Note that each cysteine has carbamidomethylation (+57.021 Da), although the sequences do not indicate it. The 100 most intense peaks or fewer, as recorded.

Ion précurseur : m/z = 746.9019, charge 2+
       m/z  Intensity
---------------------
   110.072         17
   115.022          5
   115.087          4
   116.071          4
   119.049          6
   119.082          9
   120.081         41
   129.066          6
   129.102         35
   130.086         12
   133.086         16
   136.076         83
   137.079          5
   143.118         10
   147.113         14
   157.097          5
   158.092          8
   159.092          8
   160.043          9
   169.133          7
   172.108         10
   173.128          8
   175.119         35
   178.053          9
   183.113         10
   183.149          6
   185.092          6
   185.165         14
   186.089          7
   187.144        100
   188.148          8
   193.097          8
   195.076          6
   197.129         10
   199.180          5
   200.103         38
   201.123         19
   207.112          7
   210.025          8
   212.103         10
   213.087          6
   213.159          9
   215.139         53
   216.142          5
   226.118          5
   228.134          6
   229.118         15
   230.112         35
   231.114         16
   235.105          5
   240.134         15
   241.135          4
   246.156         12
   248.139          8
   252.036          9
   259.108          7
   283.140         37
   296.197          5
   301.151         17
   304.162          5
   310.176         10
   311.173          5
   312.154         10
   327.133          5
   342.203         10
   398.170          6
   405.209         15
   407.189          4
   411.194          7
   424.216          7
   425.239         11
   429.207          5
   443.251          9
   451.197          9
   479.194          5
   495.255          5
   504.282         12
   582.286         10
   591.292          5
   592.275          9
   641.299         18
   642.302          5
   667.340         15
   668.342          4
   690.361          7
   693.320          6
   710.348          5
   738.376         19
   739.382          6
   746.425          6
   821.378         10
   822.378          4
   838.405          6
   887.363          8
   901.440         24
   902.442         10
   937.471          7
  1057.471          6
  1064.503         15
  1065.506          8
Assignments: y1 +K at 147.11 | y2 +Y at 310.18 | y3 +N at 424.22 | y4 +A at 495.26 | y5 +S at 582.29 | y6 +Q at 710.35 | y7 +Q at 838.41 | y8 +V at 937.47 | b2 +TL at 215.14 | b4 +LD at 443.25 | y1-H2O at 129.10 | y1-NH3 at 130.09 | y3-NH3 at 407.19 | y6-NH3 at 693.32 | y7-NH3 at 821.38 | y7-NH3++ at 411.19 | b2-H2O at 197.13 | b4-H2O at 425.24 | a2 at 187.14 | int(LLD) at 342.20 | Y immonium at 136.08 | Y immonium isotope at 137.08 | a2 isotope at 188.15 | b2 isotope at 216.14 | y7-NH3 isotope at 822.38
Match: TLLDLVQQSANYK
Estimated confidence: very strong
Mods: none; Chemical formula: C66H109N17O22; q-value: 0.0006; Protein: NHP2-like protein 1 (snu13, Q5XH16); Position in protein: 21-33; Residues whose order the peaks leave open: T1-L2, L3-D4

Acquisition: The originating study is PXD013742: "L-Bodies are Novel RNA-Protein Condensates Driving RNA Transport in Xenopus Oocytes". Source species: Xenopus laevis. The study isolates L-bodies, RNA-protein condensates involved in RNA localization in Xenopus oocytes, and characterizes their proteome. Cross-linked stage II oocyte lysate was separated by size-exclusion chromatography, and void-volume fraction pools were immunoprecipitated with antibodies against an hnRNP protein or Staufen, or with control IgG, for LC-MS/MS. The sample: material: oocyte lysate, cross-linked, size-exclusion void-volume fractions; time: stage II oocyte. The proteins had been digested by trypsin. Run on Q Exactive.